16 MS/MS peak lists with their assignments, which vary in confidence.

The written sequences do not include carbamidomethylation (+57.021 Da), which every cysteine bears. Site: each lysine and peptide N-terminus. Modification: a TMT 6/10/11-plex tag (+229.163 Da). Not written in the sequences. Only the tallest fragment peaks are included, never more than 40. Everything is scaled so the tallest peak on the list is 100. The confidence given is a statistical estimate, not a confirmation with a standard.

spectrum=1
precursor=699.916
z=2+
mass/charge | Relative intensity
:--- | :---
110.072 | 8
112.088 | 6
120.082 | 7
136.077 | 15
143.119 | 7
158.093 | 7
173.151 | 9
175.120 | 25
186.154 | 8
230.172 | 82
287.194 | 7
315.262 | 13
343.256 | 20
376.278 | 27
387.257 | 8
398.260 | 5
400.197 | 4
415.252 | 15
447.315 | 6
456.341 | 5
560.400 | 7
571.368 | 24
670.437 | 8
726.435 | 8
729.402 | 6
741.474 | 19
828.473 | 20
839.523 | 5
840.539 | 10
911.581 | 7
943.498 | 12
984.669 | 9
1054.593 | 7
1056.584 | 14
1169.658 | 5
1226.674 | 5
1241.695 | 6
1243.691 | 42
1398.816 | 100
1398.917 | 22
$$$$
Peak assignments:
112.088,imm R-NH3
158.093,y1-NH3+
175.120,y1+
230.172,intact tag
315.262,a1+
343.256,b1+
400.197,y3-NH3+
456.341,b2+
571.368,b3+
670.437,b4+
729.402,y7+
741.474,b5+
828.473,y8+
840.539,b6+
911.581,b7+
943.498,y9+
1056.584,y10+
Interpretation: LIDVAVAANQR (confidence 0.99)
PTMs: only the fixed ones
Bond coverage: 8 of 10
Observed mass: 1397.817 Da

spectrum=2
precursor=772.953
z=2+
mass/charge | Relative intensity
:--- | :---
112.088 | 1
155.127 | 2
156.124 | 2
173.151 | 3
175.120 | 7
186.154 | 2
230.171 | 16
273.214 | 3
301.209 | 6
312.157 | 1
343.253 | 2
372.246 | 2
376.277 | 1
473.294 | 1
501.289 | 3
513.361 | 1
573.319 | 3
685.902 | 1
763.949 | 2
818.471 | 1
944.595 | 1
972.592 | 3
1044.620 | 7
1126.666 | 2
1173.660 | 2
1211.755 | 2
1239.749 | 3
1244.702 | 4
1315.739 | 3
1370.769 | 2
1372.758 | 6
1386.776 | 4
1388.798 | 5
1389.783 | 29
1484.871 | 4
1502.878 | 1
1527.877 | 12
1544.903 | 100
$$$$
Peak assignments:
112.088,imm R-NH3
175.120,y1+
230.171,intact tag
273.214,a1+
301.209,b1+
372.246,b2+
473.294,a3+
501.289,b3+
573.319,y5+
685.902,b10++
763.949,precursor-H2O++
944.595,a6+
972.592,b6+
1044.620,y8+
1126.666,b8+
1173.660,y9+
1211.755,a9+
1239.749,b9+
1244.702,y10+
1544.903,precursor+
Interpretation: AAEGGKPGIMR (confidence 0.99)
PTMs: only the fixed ones
Bond coverage: 7 of 10
Observed mass: 1543.891 Da

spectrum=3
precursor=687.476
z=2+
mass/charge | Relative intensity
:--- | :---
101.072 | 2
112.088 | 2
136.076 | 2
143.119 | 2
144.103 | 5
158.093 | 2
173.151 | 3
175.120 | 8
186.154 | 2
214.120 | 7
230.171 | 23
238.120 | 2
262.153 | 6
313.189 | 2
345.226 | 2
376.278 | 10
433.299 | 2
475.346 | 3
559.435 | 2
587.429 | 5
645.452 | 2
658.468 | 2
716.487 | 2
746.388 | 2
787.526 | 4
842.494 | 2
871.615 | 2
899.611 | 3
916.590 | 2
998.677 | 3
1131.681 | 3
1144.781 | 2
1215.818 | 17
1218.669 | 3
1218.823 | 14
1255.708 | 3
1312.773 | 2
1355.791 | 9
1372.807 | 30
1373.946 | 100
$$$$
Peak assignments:
230.171,intact tag
376.278,y1+
475.346,y2+
559.435,a1+
587.429,b1+
645.452,y4+
658.468,b2+
716.487,y5+
787.526,y6+
871.615,a5+
899.611,b5+
998.677,b6+
1373.946,precursor+
Interpretation: KAAGIVK (confidence 0.90)
PTMs: only the fixed ones
Bond coverage: 5 of 6
Observed mass: 1372.937 Da

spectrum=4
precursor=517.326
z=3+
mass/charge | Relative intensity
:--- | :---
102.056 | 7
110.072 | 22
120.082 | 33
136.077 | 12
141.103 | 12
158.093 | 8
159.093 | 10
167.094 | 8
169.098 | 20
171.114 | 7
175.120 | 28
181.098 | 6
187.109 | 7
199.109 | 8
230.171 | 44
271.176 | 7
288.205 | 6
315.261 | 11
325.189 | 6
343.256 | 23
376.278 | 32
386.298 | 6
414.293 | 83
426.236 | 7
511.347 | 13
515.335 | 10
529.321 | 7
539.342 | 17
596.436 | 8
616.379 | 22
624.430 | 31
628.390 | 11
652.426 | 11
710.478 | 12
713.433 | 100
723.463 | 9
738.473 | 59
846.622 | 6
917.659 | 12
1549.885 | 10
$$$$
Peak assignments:
141.103,internal-AP-CO
158.093,y1-NH3+
169.098,internal-AP
171.114,internal-PT-CO
175.120,y1+
181.098,internal-PT-H2O
199.109,internal-PT
230.171,intact tag
271.176,y2-NH3+
288.205,y2+
315.261,a1+
325.189,internal-PLN
343.256,b1+
386.298,a2+
414.293,b2+
426.236,internal-PTVQ
511.347,b3+
515.335,y4+
596.436,a4+
616.379,y5+
624.430,b4+
710.478,a5+
713.433,y6+
738.473,b5+
Interpretation: LAPLNVPTVQLR (confidence 0.99)
PTMs: only the fixed ones
Bond coverage: 10 of 11
Observed mass: 1548.956 Da

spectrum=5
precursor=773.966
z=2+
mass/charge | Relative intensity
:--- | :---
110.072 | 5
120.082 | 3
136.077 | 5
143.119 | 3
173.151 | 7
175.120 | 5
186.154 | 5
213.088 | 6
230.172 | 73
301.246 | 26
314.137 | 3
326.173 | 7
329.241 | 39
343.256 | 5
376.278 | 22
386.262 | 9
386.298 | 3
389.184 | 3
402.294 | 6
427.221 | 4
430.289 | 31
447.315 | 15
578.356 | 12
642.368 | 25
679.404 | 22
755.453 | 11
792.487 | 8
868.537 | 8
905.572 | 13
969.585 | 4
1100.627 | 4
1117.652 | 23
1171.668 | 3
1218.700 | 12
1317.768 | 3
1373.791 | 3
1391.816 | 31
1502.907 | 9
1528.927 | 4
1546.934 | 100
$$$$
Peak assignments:
213.088,internal-PD
230.172,intact tag
301.246,a1+
314.137,internal-TPD
326.173,internal-PDL
329.241,b1+
376.278,y1+
402.294,a2+
427.221,internal-TPDL
430.289,b2+
447.315,y2+
578.356,y3+
642.368,b4+
679.404,y4+
755.453,b5+
792.487,y5+
868.537,b6+
905.572,y6+
969.585,b7+
1100.627,b8+
1117.652,y8+
1171.668,b9+
1218.700,y9+
1546.934,precursor+
Interpretation: VTPDLITMAK (confidence 0.99)
PTMs: only the fixed ones
Bond coverage: 8 of 9
Observed mass: 1545.917 Da

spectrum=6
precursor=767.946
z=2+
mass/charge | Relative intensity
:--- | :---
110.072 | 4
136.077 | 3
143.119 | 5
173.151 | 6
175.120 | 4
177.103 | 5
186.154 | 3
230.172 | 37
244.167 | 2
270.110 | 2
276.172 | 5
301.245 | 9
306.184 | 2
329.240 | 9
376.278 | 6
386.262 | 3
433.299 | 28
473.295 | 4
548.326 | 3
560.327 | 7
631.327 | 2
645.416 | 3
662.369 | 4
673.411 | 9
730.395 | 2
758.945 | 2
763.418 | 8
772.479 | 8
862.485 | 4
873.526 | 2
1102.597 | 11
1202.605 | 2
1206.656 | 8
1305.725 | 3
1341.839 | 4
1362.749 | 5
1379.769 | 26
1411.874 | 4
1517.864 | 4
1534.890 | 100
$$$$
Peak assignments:
230.172,intact tag
301.245,a1+
329.240,b1+
376.278,y1+
386.262,b2+
433.299,y2+
473.295,b3+
548.326,y3+
560.327,b4+
645.416,a5+
662.369,y4+
673.411,b5+
758.945,precursor-H2O++
763.418,y5+
772.479,b6+
862.485,y6+
873.526,b7+
1102.597,b9+
1206.656,y10+
1534.890,precursor+
Interpretation: VGSSLVTNDGK (confidence 0.99)
PTMs: only the fixed ones
Bond coverage: 10 of 10
Observed mass: 1533.877 Da

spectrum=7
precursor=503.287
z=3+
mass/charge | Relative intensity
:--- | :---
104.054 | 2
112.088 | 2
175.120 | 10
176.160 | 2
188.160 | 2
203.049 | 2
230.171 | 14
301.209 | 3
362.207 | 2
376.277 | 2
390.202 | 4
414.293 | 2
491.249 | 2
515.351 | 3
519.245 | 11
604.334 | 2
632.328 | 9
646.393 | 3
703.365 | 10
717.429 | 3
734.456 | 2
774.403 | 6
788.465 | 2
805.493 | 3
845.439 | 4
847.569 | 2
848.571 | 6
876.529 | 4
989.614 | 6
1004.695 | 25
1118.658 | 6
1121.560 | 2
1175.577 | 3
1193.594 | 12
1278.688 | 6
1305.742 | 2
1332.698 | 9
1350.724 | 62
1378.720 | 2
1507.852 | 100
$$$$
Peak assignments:
104.054,imm M
112.088,imm R-NH3
175.120,y1+
230.171,intact tag
362.207,a1+
390.202,b1+
491.249,a2+
515.351,y2-NH3+
519.245,b2+
604.334,a3+
632.328,b3+
646.393,y3-NH3+
703.365,b4+
717.429,y4-NH3+
734.456,y4+
774.403,b5+
788.465,y5-NH3+
805.493,y5+
845.439,b6+
876.529,y6+
989.614,y7+
1118.658,y8+
1507.852,precursor+
Interpretation: CELAAAMKR (confidence 0.99)
PTMs: only the fixed ones
Bond coverage: 7 of 8
Observed mass: 1506.839 Da

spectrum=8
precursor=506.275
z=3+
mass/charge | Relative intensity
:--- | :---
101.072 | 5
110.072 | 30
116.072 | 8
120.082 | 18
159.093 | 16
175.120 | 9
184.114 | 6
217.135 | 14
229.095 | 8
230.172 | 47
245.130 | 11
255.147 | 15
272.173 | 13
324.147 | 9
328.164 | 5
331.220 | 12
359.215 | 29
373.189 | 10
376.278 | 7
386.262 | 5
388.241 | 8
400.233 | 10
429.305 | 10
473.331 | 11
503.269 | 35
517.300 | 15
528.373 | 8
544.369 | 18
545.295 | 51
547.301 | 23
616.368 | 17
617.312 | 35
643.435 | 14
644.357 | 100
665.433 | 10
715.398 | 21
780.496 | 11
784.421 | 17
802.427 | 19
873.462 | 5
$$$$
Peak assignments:
101.072,imm Q
120.082,imm F
159.093,imm W
175.120,y1+
217.135,internal-PF-CO
230.172,intact tag
245.130,internal-PF
255.147,y2-NH3+
272.173,y2+
331.220,a1+
359.215,b1+
373.189,internal-PFQ
400.233,y3+
517.300,a2+
545.295,b2+
547.301,y4+
616.368,a3+
644.357,b3+
715.398,b4+
784.421,b5-H2O+
802.427,b5+
Interpretation: EWVASAPFQPR (confidence 0.99)
PTMs: only the fixed ones
Bond coverage: 9 of 10
Observed mass: 1515.803 Da

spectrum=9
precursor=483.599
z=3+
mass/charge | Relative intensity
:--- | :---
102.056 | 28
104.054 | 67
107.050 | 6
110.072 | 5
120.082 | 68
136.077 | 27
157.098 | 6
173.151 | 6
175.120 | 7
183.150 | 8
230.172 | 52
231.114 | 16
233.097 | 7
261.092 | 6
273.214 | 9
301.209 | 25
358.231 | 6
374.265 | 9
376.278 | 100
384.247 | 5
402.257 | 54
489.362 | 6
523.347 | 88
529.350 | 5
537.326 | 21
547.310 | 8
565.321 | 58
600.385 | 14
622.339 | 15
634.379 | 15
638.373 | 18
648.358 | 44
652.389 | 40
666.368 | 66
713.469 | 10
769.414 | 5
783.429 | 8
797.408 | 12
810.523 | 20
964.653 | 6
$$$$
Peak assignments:
102.056,imm E
104.054,imm M
120.082,imm F
136.077,imm Y
230.172,intact tag
233.097,internal-TM
261.092,internal-ME
273.214,a1+
301.209,b1+
374.265,a2+
376.278,y1+
384.247,b2-H2O+
402.257,b2+
523.347,y2+
537.326,a3+
547.310,b3-H2O+
565.321,b3+
634.379,y3-H2O+
638.373,a4+
648.358,b4-H2O+
652.389,y3+
666.368,b4+
769.414,a5+
783.429,y4+
797.408,b5+
Interpretation: ATYTMEFK (confidence 0.99)
PTMs: only the fixed ones
Bond coverage: 7 of 7
Observed mass: 1447.775 Da

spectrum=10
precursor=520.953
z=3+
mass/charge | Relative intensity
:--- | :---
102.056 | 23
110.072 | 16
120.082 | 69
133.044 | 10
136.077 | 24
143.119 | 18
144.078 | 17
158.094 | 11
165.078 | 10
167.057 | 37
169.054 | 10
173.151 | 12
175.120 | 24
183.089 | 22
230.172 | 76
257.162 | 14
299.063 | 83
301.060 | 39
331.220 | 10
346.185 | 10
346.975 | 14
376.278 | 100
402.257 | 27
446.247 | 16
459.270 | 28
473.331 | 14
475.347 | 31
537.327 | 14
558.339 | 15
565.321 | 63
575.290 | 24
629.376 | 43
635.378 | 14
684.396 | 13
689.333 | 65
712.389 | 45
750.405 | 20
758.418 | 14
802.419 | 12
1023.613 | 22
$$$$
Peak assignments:
120.082,imm F
133.044,imm C(cam)
136.077,imm Y
230.172,intact tag
331.220,b1+
376.278,y1+
402.257,b2+
475.347,y2+
537.327,a3+
565.321,b3+
635.378,y3+
684.396,a4+
712.389,b4+
750.405,y4+
Interpretation: TAYFVDCVK (confidence 0.99)
PTMs: only the fixed ones
Bond coverage: 8 of 8
Observed mass: 1559.837 Da

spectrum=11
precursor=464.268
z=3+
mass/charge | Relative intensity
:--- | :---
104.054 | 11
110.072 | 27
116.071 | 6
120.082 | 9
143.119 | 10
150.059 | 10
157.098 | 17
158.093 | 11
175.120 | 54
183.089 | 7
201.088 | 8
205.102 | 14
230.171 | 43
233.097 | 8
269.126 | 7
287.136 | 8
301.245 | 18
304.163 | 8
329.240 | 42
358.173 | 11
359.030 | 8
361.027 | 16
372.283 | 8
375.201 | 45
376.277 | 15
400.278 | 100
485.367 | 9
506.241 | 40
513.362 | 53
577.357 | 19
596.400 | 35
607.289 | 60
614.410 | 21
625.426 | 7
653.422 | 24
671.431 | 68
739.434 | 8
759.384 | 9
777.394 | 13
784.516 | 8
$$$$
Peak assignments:
104.054,imm M
158.093,y1-NH3+
175.120,y1+
201.088,internal-AE
205.102,internal-TM-CO
230.171,intact tag
233.097,internal-TM
287.136,y2-NH3+
301.245,a1+
304.163,y2+
329.240,b1+
358.173,y3-NH3+
372.283,a2+
375.201,y3+
400.278,b2+
485.367,a3+
506.241,y4+
513.362,b3+
596.400,b4-H2O+
607.289,y5+
614.410,b4+
653.422,b5-H2O+
671.431,b5+
759.384,y7-H2O+
777.394,y7+
784.516,b6+
Interpretation: VALTGLTMAER (confidence 0.99)
PTMs: only the fixed ones
Bond coverage: 10 of 10
Observed mass: 1389.782 Da

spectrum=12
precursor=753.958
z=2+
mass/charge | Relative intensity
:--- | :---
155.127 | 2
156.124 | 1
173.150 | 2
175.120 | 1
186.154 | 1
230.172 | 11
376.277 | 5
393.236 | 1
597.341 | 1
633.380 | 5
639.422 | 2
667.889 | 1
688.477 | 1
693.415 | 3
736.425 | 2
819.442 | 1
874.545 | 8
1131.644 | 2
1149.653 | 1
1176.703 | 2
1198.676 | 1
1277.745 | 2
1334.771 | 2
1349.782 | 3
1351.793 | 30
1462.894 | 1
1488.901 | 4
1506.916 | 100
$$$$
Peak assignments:
230.172,intact tag
376.277,y1+
633.380,y3+
688.477,b2+
819.442,y5+
874.545,b4+
1131.644,b6+
1176.703,y6+
1506.916,precursor+
Interpretation: TKADQEK (confidence 0.90)
PTMs: only the fixed ones
Bond coverage: 4 of 6
Observed mass: 1505.901 Da

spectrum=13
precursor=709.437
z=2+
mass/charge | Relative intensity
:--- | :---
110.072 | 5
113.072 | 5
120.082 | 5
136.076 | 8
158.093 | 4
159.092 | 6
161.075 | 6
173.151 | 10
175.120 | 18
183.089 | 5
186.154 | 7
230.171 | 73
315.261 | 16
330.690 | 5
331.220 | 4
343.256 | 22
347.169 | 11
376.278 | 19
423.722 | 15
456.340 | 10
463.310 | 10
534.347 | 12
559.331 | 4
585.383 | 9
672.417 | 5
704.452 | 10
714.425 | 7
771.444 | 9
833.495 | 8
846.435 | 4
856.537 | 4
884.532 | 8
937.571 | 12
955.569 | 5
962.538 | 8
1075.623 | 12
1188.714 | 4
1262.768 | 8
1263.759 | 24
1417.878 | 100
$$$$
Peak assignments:
230.171,intact tag
315.261,a1+
343.256,b1+
376.278,y1+
456.340,b2+
463.310,y2+
534.347,y3+
585.383,b3+
704.452,y5+
714.425,b4+
771.444,b5+
833.495,y6+
856.537,a6+
884.532,b6+
955.569,b7+
962.538,y7+
1075.623,y8+
1417.878,precursor+
Interpretation: ILEEGIASK (confidence 0.99)
PTMs: only the fixed ones
Bond coverage: 8 of 8
Observed mass: 1416.859 Da

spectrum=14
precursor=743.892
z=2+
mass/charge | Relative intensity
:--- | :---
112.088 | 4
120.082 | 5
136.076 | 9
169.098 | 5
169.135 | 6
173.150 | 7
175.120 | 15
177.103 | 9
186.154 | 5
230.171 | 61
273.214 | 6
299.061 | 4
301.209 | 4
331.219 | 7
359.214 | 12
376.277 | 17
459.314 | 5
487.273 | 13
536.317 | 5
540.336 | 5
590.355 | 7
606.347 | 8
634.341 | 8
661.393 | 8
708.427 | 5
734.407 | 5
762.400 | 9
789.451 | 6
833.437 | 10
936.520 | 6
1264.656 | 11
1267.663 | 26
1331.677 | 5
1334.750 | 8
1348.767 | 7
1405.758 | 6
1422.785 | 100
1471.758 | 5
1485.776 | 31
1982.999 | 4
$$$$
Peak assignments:
120.082,imm F
230.171,intact tag
331.219,a1+
359.214,b1+
376.277,y1+
487.273,b2+
590.355,y3-CH4SO+
606.347,a3+
634.341,b3+
661.393,y4-CH4SO+
734.407,a4+
762.400,b4+
789.451,y5-CH4SO+
833.437,b5+
936.520,y6-CH4SO+
Interpretation: EQFQAM(ox)MK (confidence 0.55) or EQFQAMM(ox)K (confidence 0.45)
The peaks do not settle the modification site.
Observed mass: 1485.769 Da

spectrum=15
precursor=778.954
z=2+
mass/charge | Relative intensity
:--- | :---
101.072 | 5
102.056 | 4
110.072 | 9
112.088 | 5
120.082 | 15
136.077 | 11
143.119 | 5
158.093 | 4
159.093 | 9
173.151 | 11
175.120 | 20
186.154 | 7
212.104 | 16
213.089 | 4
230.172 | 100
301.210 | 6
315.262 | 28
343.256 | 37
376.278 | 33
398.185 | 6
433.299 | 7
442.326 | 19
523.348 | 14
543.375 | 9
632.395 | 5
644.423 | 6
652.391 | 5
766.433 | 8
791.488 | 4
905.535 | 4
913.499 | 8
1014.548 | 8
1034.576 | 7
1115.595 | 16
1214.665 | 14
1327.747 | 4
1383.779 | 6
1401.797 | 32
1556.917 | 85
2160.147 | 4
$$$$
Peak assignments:
102.056,imm E
120.082,imm F
230.172,intact tag
315.262,a1+
343.256,b1+
376.278,y1+
442.326,b2+
523.348,y2+
543.375,b3+
644.423,b4+
652.391,y3+
766.433,y4+
791.488,b5+
905.535,b6+
913.499,y5+
1014.548,y6+
1034.576,b7+
1115.595,y7+
1214.665,y8+
1556.917,precursor+
Interpretation: IVTTFNEFK (confidence 0.99)
PTMs: only the fixed ones
Bond coverage: 8 of 8
Observed mass: 1555.893 Da

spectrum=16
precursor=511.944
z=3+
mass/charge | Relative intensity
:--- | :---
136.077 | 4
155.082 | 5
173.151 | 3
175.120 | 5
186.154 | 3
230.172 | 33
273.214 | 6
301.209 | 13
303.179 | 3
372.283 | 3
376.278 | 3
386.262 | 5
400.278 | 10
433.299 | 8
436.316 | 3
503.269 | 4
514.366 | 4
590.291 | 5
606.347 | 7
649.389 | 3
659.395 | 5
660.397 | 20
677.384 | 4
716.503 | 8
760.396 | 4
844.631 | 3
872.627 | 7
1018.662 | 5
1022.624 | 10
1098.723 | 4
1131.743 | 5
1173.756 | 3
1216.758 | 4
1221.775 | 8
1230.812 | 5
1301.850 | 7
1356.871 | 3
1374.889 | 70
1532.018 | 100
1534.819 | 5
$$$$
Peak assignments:
136.077,imm Y
175.120,y1+
230.172,intact tag
303.179,y2+
386.262,b2+
590.291,y5+
606.347,b4+
649.389,a5+
677.384,b5+
760.396,y7+
Interpretation: GVYGAPGISAEQR (confidence 0.90)
PTMs: only the fixed ones
Bond coverage: 7 of 12
Observed mass: 1532.810 Da

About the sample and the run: Sample origin: Cupriavidus necator H16. The proteins had been digested by trypsin. Run on Q Exactive. Fragments with a clear isotope pattern were recalculated as singly charged ions.